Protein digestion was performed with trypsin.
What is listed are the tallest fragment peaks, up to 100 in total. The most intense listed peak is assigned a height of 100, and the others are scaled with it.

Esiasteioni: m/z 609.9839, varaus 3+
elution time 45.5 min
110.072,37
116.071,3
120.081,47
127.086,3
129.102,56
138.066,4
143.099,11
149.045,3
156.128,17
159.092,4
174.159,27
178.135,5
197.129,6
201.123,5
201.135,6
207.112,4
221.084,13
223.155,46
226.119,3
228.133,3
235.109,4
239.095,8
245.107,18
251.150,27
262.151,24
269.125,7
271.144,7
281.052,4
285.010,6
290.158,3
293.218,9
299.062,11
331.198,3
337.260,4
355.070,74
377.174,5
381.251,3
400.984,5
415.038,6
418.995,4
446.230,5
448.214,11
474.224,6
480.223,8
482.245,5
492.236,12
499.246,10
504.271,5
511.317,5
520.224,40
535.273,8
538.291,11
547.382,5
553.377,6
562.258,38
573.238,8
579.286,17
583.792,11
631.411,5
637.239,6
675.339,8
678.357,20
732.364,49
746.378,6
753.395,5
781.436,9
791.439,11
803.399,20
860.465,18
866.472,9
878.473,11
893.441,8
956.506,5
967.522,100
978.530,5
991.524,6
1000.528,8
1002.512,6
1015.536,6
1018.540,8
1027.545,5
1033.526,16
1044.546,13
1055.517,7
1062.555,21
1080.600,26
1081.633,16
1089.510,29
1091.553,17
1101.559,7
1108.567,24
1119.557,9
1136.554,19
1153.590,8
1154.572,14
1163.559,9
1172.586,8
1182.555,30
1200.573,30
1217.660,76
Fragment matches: y7 732.364, Imm-F 120.081, y5 562.258, Imm-H 110.072, y2 262.151, y8 803.399, b6 678.357, b8-H2O 860.465, b5 579.286, b7 791.439, b8 878.473, y4 448.214, y6 675.339, b11 1153.590, b4 480.223, a2 201.123, b9-H2O++ 504.271, y3 377.174
Assignment: IDNHVVLSFAGLNADSR
Estimated confidence: 99%
Could also be: nothing close
PTMs: none | Precursor error: +1.3 ppm | Intensity explained: 24% | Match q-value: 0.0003